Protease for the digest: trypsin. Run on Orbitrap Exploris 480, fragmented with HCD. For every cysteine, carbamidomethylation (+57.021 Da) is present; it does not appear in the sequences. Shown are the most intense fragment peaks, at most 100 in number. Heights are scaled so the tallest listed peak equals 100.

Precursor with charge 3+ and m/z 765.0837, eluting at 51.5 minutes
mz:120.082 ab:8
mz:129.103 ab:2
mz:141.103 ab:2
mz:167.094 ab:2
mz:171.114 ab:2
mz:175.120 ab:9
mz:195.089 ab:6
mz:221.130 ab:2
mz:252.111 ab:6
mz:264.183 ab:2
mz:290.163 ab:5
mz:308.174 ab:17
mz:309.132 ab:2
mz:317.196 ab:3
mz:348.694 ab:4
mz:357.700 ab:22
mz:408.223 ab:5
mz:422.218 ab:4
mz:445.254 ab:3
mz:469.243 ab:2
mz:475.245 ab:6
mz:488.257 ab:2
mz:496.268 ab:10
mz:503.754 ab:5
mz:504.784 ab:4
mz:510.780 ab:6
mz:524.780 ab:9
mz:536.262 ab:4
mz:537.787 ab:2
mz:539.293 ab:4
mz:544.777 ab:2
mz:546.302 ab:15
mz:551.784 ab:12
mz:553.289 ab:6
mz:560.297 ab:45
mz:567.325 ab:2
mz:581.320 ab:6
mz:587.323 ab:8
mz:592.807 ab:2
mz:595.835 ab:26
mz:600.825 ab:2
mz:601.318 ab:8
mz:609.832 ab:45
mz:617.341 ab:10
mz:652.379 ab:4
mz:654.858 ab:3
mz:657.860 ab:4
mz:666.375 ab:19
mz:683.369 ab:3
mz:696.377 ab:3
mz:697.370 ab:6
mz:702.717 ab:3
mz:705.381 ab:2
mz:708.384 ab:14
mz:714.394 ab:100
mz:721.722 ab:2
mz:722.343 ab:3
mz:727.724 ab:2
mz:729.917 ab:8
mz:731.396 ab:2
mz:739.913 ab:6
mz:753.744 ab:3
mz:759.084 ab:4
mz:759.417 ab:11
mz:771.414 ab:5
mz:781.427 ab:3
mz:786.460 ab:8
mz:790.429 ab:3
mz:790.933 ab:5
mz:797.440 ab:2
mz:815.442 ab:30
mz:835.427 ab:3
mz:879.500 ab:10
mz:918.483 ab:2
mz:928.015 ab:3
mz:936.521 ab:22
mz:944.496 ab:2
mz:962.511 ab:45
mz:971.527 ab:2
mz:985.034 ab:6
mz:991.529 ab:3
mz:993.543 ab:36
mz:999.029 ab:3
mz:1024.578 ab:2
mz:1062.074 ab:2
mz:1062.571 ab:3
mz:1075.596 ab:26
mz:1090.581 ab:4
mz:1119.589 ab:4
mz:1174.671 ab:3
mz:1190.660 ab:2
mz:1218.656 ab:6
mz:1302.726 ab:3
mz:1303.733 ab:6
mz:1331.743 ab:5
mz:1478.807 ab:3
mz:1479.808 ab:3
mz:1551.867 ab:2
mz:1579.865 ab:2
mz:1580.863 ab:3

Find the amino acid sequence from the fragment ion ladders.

The precursor at m/z 765.0837, charge 3+, has a neutral mass of 2292.229 Da.

y ladder, read from the C-terminal end, beginning with water plus a proton (19.018):
y1 175.120: +156.102 = R
y3 317.196: +142.076 = a gap consistent with A + A
y4 445.254: +128.058 = Q
y5 546.302: +101.048 = T
y6 617.341: +71.039 = A
y7 714.394: +97.053 = P
y8 815.442: +101.048 = T
y9 962.511: +147.069 = F
y10 1075.596: +113.085 = L/I
y11 1174.671: +99.075 = V
y12 1302.726: +128.055 = Q
How far from the last y ion to MH+? 990.51 = residues left unassigned

With a proton (1.007) as the starting point, the b ladder from the N-terminus reads:
b2 171.114: +170.107 = perhaps A + V, or G + L/I (order unknown)
b3 308.174: +137.060 = H
b4 422.218: +114.044 = N
b5 536.262: +114.044 = N
b6 722.343: +186.081 = W
b7 835.427: +113.084 = L/I
b8 991.529: +156.102 = R
b9 1119.589: +128.060 = Q
b10 1218.656: +99.067 = V
b11 1331.743: +113.087 = L/I
b12 1478.807: +147.064 = F
b13 1579.865: +101.058 = T

Result: [gap 170.107]HNNWLRQVLFTPATQ[gap 142.076]R, incomplete where a mass is shown. Mass does not tell L from I, so L stands for either.

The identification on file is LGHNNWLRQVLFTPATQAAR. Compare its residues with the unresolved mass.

170.107: LG, 170.106 by calculation
142.076: AA, 142.074 by calculation
The whole peptide comes to 2292.224 Da, against 2292.229 measured.

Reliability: 99%
Peak annotations: 120.082 = imm F, 167.094 = internal GH-CO, 171.114 = b2, 175.120 = y1, 195.089 = internal GH, 252.111 = internal HN, 290.163 = b3-H2O, 308.174 = b3, 309.132 = internal GHN, 317.196 = y3, 348.694 = y7-H2O(2+), 357.700 = y7(2+), 408.223 = y8(2+), 422.218 = b4, 445.254 = y4, 469.243 = internal PATQA, 496.268 = b8(2+), 536.262 = b5, 546.302 = y5, 551.784 = b9-NH3(2+), 560.297 = b9(2+), 600.825 = b10-H2O(2+), 601.318 = b10-NH3(2+), 609.832 = b10(2+), 617.341 = y6, 657.860 = b11-NH3(2+), 666.375 = b11(2+), 696.377 = y7-H2O, 697.370 = y7-NH3, 708.384 = y18(3+), 714.394 = y7, 722.343 = b6, 729.917 = y13(2+), 731.396 = b12-NH3(2+), 739.913 = b12(2+), 759.084 = parent-H2O(3+), 759.417 = parent-NH3(3+), 781.427 = b13-H2O(2+), 786.460 = y14(2+), 790.429 = b13(2+), 790.933 = b13(2+)+i, 815.442 = y8, 835.427 = b7, 879.500 = y15(2+), 928.015 = y16-NH3(2+), 936.521 = y16(2+), 944.496 = y9-H2O, 962.511 = y9, 985.034 = y17-NH3(2+), 991.529 = b8, 993.543 = y17(2+), 1062.074 = y18(2+), 1062.571 = y18(2+)+i, 1075.596 = y10, 1090.581 = y19(2+), 1119.589 = b9, 1174.671 = y11, 1190.660 = a10, 1218.656 = b10, 1302.726 = y12, 1331.743 = b11, 1478.807 = b12, 1479.808 = b12+i, 1551.867 = a13, 1579.865 = b13, 1580.863 = b13+i